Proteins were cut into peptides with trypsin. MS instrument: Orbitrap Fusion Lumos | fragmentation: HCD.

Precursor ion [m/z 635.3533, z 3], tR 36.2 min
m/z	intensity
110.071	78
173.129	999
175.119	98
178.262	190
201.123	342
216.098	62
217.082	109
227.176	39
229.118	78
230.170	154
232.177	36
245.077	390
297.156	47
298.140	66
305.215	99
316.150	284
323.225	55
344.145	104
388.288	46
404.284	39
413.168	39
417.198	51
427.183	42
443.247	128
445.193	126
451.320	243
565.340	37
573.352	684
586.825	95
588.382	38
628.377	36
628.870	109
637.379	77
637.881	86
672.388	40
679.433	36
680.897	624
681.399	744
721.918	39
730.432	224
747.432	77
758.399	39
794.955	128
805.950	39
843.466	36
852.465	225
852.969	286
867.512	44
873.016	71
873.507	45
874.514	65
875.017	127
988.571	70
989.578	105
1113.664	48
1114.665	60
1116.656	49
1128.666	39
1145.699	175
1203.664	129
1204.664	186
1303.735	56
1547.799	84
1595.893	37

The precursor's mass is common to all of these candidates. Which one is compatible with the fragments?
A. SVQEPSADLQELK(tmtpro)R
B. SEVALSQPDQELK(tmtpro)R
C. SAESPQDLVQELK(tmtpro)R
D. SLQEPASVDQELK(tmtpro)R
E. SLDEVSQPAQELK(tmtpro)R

Best fit: E
Number of matched b and y ions: 1 for A, 4 for B, 1 for C, 3 for D and 11 for E.

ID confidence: high, 99%
Annotation: a(2) at 173.129, y(1) at 175.119, b(2) at 201.123, int(SQ) at 216.098, int(DE-CO) at 217.082, int(LD) at 229.118, int(DE) at 245.077, int(QPA) at 297.156, b(3)-H2O at 298.140, tag ion at 305.215, b(3) at 316.150, int(DEV) at 344.145, a(4) at 417.198, b(4)-H2O at 427.183, b(4) at 445.193, y(7)++ at 573.352, y(8)-H2O++ at 628.377, y(8)-NH3++ at 628.870, y(8)++ at 637.379, y(8)++ M+1 at 637.881, y(9)-NH3++ at 672.388, y(9)++ at 680.897, y(9)++ M+1 at 681.399, y(10)-NH3++ at 721.918, y(10)++ at 730.432, y(11)++ at 794.955, y(12)-H2O++ at 843.466, y(12)++ at 852.465, y(12)++ M+1 at 852.969, y(7)-NH3 at 1128.666, y(7) at 1145.699